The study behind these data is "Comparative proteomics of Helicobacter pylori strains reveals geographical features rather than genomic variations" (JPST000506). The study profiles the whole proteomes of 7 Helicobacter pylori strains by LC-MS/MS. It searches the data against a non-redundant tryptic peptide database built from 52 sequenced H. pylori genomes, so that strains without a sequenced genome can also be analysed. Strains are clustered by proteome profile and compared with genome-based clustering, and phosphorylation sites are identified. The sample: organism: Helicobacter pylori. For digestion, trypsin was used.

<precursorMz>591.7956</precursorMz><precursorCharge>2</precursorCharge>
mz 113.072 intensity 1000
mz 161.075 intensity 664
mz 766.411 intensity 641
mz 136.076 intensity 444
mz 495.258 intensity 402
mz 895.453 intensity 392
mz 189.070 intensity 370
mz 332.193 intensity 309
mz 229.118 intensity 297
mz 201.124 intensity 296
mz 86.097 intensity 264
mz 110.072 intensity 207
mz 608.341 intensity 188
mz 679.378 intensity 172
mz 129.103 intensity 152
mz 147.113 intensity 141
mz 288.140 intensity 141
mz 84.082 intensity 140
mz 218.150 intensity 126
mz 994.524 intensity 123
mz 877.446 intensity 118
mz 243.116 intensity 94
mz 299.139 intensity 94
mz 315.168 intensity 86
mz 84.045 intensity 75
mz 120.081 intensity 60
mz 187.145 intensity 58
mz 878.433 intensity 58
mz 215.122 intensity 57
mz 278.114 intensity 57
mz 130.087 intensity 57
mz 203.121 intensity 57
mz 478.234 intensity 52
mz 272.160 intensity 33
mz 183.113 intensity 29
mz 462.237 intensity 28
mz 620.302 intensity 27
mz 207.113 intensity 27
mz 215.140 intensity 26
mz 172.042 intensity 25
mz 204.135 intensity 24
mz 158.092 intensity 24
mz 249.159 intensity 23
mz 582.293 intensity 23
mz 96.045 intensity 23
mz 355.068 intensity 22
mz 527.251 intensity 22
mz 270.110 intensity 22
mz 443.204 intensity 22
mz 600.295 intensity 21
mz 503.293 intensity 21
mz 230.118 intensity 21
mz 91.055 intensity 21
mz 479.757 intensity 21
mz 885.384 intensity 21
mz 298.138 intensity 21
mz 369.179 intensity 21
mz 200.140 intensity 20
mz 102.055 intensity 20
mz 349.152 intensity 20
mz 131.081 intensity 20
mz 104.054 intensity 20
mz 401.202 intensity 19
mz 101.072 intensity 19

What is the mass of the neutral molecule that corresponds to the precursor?
Using (m/z − 1.00728) × 2, the mass is 1181.577 Da.

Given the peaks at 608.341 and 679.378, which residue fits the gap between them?
The peaks are 71.037 apart, matching alanine (A) with residue mass 71.037.

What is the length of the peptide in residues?
11 residues in total.

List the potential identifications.
GMVESALYNAK
Conf.: high

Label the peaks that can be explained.
y1 (147.113), y2 (218.150), y3 (332.193), y4 (495.258), y5 (608.341), y6 (679.378), y7 (766.411), y8 (895.453), y9 (994.524), b2 (189.070), b3 (288.140), y1-H2O (129.103), y1-NH3 (130.087), y2-H2O (200.140), y2-NH3 (201.124), y3-NH3 (315.168), y4-NH3 (478.234), y8-H2O (877.446), y8-NH3 (878.433), a2 (161.075), internal VE (229.118), internal SAL (272.160), internal YN (278.114), internal YNA (349.152), internal ESAL (401.202), internal ALYN (462.237), immonium E-H2O (84.045), immonium K-NH3 (84.082), immonium L/I (86.097), immonium E (102.055), immonium M (104.054), immonium Y (136.076)

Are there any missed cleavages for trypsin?
No, none.